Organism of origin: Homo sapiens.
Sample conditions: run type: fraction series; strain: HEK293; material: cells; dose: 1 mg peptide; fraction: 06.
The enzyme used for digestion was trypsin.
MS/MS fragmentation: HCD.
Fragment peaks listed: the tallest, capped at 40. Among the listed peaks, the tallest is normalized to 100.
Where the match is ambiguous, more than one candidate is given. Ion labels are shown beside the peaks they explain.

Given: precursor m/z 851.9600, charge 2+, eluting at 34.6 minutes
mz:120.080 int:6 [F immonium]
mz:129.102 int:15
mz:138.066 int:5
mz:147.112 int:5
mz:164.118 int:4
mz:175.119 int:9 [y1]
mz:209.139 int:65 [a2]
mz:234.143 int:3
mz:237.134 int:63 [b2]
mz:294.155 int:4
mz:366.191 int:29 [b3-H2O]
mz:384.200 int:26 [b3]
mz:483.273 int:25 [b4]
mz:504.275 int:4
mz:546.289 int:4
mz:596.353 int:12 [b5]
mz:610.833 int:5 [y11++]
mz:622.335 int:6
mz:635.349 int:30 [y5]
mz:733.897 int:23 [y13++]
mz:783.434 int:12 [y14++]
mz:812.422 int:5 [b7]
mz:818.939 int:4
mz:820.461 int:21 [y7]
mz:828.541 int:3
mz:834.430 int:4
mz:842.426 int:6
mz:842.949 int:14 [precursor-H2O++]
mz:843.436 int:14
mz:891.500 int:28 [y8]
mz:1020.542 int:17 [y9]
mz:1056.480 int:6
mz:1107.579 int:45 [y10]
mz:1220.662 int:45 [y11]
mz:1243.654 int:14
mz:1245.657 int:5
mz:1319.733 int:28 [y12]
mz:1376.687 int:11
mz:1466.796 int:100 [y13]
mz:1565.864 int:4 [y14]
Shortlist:
- HVFVLSEAGKPIYSR [0.90]
Modifications: none
Share of listed intensity explained: 84%
Backbone bonds with an ion: 10 of 14
Observed mass: 1701.905 Da